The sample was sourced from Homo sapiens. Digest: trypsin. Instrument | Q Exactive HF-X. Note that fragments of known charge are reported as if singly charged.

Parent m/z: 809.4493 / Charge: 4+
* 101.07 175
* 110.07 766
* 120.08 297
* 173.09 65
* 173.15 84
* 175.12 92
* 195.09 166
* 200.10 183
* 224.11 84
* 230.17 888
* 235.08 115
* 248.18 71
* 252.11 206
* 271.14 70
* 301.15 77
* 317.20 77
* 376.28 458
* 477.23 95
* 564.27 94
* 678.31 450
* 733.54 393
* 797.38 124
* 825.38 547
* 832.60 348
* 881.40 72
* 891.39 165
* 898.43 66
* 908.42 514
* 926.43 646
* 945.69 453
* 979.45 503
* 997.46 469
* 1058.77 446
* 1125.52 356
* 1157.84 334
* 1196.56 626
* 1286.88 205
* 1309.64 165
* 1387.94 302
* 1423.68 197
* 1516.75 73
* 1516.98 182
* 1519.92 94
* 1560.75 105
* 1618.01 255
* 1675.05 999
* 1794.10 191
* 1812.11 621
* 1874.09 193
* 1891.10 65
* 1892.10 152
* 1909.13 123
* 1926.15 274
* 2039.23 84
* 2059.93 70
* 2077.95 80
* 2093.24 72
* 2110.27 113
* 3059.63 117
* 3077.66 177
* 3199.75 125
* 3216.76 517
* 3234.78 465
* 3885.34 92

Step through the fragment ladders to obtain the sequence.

With a charge of 4+, the precursor at m/z 809.4493 amounts to 3233.768 Da as a neutral molecule.

y ladder, starting at 19.018 for water plus a proton, read from the C-terminus:
y1 376.28: +357.26 = K(+229.16)
y2 733.54: +357.26 = K(+229.16)
y3 832.60: +99.06 = V
y4 945.69: +113.09 = L/I
y5 1058.77: +113.08 = L/I
y6 1157.84: +99.07 = V
y7 1286.88: +129.04 = E
y8 1387.94: +101.06 = T
y9 1516.98: +129.04 = E
y10 1618.01: +101.03 = T
y11 1675.05: +57.04 = G
y12 1812.11: +137.06 = H
y13 1926.15: +114.04 = N
y14 2039.23: +113.08 = L/I
y15 2110.27: +71.04 = A
From: last y ion; to: whole peptide (MH+); difference: 1124.51 = a gap of unknown composition

b series read N-terminus first; origin at a proton (1.007):
b1 317.20: +316.19 = S with the terminal +229.16
b2 477.23: +160.03 = C(+57.02)
b3 564.27: +87.04 = S
b4 678.31: +114.04 = N
b5 825.38: +147.07 = F
b6 926.43: +101.05 = T
b7 997.46: +71.03 = A
b8 1125.52: +128.06 = Q
b9 1196.56: +71.04 = A
b10 1309.64: +113.08 = L/I
b11 1423.68: +114.04 = N
b12 1560.75: +137.07 = H
b 2077.95: +517.20 = a gap of unknown composition

Result: (tmt)-SC(cam)SNFTAQALNHGTETEVLLVK(tmt)K(tmt), 3233.769 Da (calculated). Note that the steps do not separate L from I.

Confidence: 99%
Ions assigned: Imm-Q (101.07); Imm-H (110.07); Imm-F (120.08); int(TA) (173.09); int(HG) (195.09); int(AQ) (200.10); int(NH-CO) (224.11); whole tag (230.17); int(NH) (252.11); int(AQA) (271.14); int(TAQ) (301.15); b1+ (317.20); y1+ (376.28); b2+ (477.23); b3+ (564.27); b4+ (678.31); y2+ (733.54); a5+ (797.38); b5+ (825.38); y3+ (832.60); a6+ (898.43); b6-H2O+ (908.42); b6+ (926.43); y4+ (945.69); b7-H2O+ (979.45); b7+ (997.46); y5+ (1058.77); b8+ (1125.52); y6+ (1157.84); b9+ (1196.56); y7+ (1286.88); b10+ (1309.64); y8+ (1387.94); b11+ (1423.68); y9+ (1516.98); b12+ (1560.75); y10+ (1618.01); y11+ (1675.05); y12-H2O+ (1794.10); y12+ (1812.11); y13-NH3+ (1909.13); y13+ (1926.15); y14+ (2039.23); b17-H2O+ (2059.93); b17+ (2077.95); y15-NH3+ (2093.24); y15+ (2110.27); precursor+ (3234.78)